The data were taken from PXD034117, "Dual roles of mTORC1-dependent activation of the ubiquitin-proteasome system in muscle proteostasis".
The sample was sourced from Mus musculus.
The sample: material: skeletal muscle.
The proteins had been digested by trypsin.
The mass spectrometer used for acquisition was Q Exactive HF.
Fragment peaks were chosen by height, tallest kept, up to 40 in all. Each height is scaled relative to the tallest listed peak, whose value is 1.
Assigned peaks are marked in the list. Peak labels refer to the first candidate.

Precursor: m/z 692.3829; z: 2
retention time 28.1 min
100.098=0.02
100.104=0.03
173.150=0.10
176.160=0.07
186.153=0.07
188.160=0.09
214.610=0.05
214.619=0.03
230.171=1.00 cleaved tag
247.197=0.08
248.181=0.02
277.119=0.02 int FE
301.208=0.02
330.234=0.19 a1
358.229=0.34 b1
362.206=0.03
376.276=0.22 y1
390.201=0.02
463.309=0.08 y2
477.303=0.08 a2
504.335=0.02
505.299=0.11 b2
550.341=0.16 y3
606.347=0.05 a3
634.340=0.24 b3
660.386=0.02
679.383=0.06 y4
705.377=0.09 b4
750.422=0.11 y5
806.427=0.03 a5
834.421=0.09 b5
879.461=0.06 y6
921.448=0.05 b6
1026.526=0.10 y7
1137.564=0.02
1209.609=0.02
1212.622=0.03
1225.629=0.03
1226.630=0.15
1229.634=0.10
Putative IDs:
- (tmt)-QFEAESSK(tmt) [99%]
Formula: C55[13C]8H100N12[15N]2O20 | Calculated mass: 1382.7447 Da | Bond coverage: 7 of 7 | Species: Mus musculus | Precursor neutral mass: 1382.751 Da